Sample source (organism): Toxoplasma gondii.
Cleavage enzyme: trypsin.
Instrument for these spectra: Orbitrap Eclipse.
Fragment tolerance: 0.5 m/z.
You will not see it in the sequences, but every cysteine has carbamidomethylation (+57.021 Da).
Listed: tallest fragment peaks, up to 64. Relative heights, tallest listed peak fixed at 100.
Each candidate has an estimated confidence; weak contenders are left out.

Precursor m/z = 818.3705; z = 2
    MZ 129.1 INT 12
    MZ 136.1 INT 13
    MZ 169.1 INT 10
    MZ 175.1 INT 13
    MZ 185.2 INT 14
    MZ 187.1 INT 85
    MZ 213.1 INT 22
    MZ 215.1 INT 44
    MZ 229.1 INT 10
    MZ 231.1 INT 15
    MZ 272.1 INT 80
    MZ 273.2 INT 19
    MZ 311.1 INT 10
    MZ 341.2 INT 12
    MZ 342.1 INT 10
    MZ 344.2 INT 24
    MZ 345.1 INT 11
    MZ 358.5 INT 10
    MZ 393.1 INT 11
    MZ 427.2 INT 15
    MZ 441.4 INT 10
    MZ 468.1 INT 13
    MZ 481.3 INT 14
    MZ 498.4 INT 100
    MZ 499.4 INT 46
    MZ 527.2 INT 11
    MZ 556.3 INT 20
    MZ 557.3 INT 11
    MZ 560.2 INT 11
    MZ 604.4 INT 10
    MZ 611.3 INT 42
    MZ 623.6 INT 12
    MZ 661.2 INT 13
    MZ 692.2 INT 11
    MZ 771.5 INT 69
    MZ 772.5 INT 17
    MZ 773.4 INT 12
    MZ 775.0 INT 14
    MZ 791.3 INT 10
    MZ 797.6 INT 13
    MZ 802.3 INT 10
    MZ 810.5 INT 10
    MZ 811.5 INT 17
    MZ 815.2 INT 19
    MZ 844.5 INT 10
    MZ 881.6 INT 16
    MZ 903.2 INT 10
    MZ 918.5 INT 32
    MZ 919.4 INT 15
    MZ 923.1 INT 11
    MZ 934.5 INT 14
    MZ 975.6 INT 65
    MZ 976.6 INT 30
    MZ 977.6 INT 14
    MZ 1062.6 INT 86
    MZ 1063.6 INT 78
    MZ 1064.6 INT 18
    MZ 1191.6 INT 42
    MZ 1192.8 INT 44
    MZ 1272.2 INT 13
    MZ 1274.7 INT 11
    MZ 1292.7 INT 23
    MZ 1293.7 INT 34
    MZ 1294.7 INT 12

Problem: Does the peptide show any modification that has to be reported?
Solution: Negative.

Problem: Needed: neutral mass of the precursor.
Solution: The m/z less the proton mass (1.00728), all multiplied by 2, is 1634.726 Da.

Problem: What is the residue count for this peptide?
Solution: 14 residues.

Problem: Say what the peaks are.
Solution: 175.1: y1, 187.1: a2, 215.1: b2, 272.1: y2, 344.2: b3, 427.2: b4-H2O, 481.3: y4-NH3, 498.4: y4, 556.3: b5-H2O, 611.3: y5, 661.2: b6, 771.5: y6, 772.5: y6 isotope, 918.5: y7, 919.4: y7 isotope, 975.6: y8, 976.6: y8 isotope, 1062.6: y9, 1191.6: y10, 1274.7: y11-H2O, 1292.7: y11

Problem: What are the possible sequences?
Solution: DVETESGFCLPEPR 0.99

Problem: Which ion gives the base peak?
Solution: At m/z 498.4 the ion is y4, which denotes the last 4 residues (PEPR), charge 1+.

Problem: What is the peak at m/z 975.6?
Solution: For m/z 975.6, the assignment is y8: the last 8 residues (GFCLPEPR), charge 1+.